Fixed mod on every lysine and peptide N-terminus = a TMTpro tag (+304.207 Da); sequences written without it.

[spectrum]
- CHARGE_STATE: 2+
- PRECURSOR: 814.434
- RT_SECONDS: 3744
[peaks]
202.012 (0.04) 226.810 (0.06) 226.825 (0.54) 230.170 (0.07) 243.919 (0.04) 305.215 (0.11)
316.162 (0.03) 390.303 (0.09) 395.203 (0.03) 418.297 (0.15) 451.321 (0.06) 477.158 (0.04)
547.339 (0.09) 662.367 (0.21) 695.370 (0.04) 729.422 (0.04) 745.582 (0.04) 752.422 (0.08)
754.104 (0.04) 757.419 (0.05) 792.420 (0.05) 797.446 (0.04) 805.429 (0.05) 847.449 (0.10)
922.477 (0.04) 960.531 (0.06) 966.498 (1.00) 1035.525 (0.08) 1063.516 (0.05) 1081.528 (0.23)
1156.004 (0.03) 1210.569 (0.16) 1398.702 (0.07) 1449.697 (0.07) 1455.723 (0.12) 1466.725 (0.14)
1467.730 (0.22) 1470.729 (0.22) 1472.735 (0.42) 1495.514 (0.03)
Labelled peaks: 305.22 [cleaved tag], 316.16 [y3-NH3+], 390.30 [a1+], 418.30 [b1+], 547.34 [b2+], 662.37 [b3+], 805.43 [precursor-H2O++], 847.45 [b5+], 960.53 [b6+], 966.50 [y9+], 1063.52 [y10-H2O+], 1081.53 [y10+], 1210.57 [y11+]
Candidate: IEN(deam)GQLFTSGTR
Posterior probability: 85%
Alternatives: none found
Formula: C64[13C]7H115N17[15N]2O24
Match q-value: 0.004
Protein match: DUF4382 domain-containing protein (Bd2301, Q6MKT2)
Location: 173-184
Order not fixed by the main ion series: G4-Q5, F7-R12

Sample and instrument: Digestion was done with trypsin. Acquisition instrument: Orbitrap Fusion Lumos.